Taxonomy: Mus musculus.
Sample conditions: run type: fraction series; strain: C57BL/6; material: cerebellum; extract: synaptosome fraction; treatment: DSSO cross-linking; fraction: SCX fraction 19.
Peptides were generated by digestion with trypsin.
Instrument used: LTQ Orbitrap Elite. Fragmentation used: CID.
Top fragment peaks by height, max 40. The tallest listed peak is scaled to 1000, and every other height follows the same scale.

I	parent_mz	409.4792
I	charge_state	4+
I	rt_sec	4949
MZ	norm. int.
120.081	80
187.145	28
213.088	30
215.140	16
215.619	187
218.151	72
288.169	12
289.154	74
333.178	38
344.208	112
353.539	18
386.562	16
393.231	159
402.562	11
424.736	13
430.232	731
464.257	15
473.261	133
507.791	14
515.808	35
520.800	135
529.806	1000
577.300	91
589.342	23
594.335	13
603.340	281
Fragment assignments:
- y2, 218.151
- y3, 333.178
- y4, 430.232
- y4²⁺, 215.619
- y5, 577.300
- y5²⁺, 289.154
- b2, 215.140
- b8²⁺, 473.261
- b9²⁺, 529.806
- b9³⁺, 353.539
- b10²⁺, 603.340
- b10³⁺, 402.562
- b8-H2O²⁺, 464.257
- b9-H2O²⁺, 520.800
- b10-H2O²⁺, 594.335
- a2, 187.145
- internal PD, 213.088
- imm. F, 120.081
Candidate sequences: {"TIIIHHETIFPDAK": "90%"}
Modifications: none; Precursor error: +3.0 ppm; Bond coverage: 6 of 13; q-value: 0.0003; Source protein: SLIT-ROBO Rho GTPase-activating protein 1 (Srgap1, Q91Z69); Position in protein: 662-675; Taxon: Mus musculus; Precursor neutral mass: 1633.888 Da; Order taken from the database: T1-I2, I3-T8, A13-K14